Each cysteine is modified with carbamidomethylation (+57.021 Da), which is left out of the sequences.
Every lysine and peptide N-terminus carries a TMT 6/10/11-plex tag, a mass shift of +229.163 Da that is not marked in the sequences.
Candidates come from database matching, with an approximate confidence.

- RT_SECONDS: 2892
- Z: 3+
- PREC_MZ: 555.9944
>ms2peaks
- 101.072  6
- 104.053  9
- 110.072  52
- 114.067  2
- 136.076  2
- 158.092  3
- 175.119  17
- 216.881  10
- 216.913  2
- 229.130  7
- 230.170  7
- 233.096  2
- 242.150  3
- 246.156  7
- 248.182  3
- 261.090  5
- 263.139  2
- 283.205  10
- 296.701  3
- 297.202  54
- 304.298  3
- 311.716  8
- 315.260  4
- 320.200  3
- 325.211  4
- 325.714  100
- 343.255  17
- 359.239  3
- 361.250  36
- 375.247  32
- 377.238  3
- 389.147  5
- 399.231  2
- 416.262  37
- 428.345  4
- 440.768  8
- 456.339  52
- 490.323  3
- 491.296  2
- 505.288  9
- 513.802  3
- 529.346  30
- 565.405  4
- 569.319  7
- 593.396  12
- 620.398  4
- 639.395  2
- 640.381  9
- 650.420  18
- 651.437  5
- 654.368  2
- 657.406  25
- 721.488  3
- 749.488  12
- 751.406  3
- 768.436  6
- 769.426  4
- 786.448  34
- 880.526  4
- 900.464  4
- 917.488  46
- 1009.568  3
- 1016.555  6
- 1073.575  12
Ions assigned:
* 175.119 = y1+ +R
* 246.156 = y2+ +A
* 359.239 = y3+ +I
* 416.262 = y4+ +G
* 529.346 = y5+ +L
* 657.406 = y6+ +Q
* 786.448 = y7+ +E
* 917.488 = y8+ +M
* 1016.555 = y9+ +V
* 1073.575 = y10+ +G
* 343.255 = b1+ +L
* 456.339 = b2+ +L
* 593.396 = b3+ +H
* 297.202 = b3++
* 650.420 = b4+ +G
* 325.714 = b4++
* 749.488 = b5+ +V
* 375.247 = b5++
* 880.526 = b6+ +M
* 440.768 = b6++
* 1009.568 = b7+ +E
* 505.288 = b7++
* 569.319 = b8++ +Q
* 654.368 = b10++ +LG
* 158.092 = y1-NH3+
* 229.130 = y2-NH3+
* 399.231 = y4-NH3+
* 640.381 = y6-NH3+
* 768.436 = y7-H2O+
* 769.426 = y7-NH3+
* 900.464 = y8-NH3+
* 315.260 = a1+
* 428.345 = a2+
* 565.405 = a3+
* 721.488 = a5+
* 233.096 = internal ME-CO
* 242.150 = internal QL
* 261.090 = internal ME
* 389.147 = internal MEQ
* 101.072 = imm(Q)
* 104.053 = imm(M)
* 110.072 = imm(H)
* 230.170 = whole tag
Ranking:
- LLHGVMEQLGIAR	confident
Mods: only the fixed ones
Chemical formula: C71[13C]4H129N20[15N]O19S
Calculated monoisotopic mass: 1664.9599 Da
Precursor mass error: +0.9 ppm
Share of listed intensity explained: 86%
Backbone bonds with an ion: 12 of 12
From protein: Neuroendocrine protein 7B2 (Scg5, P27682)
Species: Rattus norvegicus
Neutral mass: 1664.961 Da
Order not fixed by the main ion series: none

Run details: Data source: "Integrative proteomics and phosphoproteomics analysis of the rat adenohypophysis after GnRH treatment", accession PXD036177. Sample species: Rattus norvegicus. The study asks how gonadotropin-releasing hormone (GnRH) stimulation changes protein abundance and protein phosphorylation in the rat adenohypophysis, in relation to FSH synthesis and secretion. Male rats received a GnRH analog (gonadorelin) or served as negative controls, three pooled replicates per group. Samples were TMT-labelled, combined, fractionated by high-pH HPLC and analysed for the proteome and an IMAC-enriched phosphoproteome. Conditions of this sample: material: adenohypophysis; multiplexed conditions: negative control and GnRH (gonadorelin) treated. The enzyme used for digestion was trypsin. Recorded with HCD fragmentation (instrument: Q Exactive HF).